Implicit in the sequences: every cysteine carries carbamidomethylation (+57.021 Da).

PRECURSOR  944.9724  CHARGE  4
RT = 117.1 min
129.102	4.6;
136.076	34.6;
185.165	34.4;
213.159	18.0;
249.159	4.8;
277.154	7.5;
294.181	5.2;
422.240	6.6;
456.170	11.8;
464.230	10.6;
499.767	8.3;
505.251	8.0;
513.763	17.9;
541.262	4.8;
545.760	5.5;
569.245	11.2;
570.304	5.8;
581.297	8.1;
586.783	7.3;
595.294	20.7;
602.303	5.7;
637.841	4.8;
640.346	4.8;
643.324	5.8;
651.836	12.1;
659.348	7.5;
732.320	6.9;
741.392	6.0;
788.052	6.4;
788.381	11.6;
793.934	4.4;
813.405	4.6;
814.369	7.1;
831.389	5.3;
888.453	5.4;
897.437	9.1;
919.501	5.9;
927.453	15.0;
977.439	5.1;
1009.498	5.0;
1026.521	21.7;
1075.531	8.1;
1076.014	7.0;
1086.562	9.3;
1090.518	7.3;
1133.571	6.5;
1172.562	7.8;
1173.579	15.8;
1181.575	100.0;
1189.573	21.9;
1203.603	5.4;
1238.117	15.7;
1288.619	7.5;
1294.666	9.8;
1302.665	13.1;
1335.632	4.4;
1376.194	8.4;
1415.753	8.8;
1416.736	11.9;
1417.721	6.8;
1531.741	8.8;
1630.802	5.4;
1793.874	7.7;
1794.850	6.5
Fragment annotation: 129.102 is y1-H2O, 136.076 is imm. Y, 185.165 is a2, 213.159 is b2, 277.154 is y2-NH3, 294.181 is y2, 422.240 is y4, 456.170 is int(PDDQ), 464.230 is b8^2, 505.251 is b9-NH3^2, 513.763 is b9^2, 586.783 is b10-NH3^2, 595.294 is b10^2, 640.346 is y6, 643.324 is b11-NH3^2, 651.836 is b11^2, 732.320 is int(PDDQIY), 741.392 is y7, 788.052 is y21^3, 788.381 is y21^3+i, 813.405 is b7, 888.453 is y8, 897.437 is y16^2, 927.453 is b8, 1009.498 is b9-NH3, 1026.521 is b9, 1075.531 is y19^2, 1086.562 is y10, 1172.562 is b10-NH3, 1173.579 is y11, 1181.575 is y21^2, 1189.573 is b10, 1238.117 is y22^2, 1288.619 is y12, 1294.666 is y23^2, 1302.665 is b11, 1376.194 is y24^2, 1415.753 is b12, 1531.741 is y14, 1630.802 is y15, 1793.874 is y16
Candidates, best first:
  VIDDNKQNVYLLPDDQIYVDKDSPTFTAFGAFK | 99%
Modified residues: none; Elemental formula: C173H258N40O55; Explained intensity: 79%; Backbone bonds with an ion: 19 of 32; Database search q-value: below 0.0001; Precursor neutral mass: 3775.860 Da; Order not fixed by the main ion series: V1-I2, D3-Q7, P13-D14, D15-I17, D20-K21, P24-T25, A28-F29, G30-A31, F32-K33

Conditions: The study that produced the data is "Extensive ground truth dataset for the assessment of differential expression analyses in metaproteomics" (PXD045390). Digestion: trypsin. Measured on Orbitrap Exploris 480 (HCD).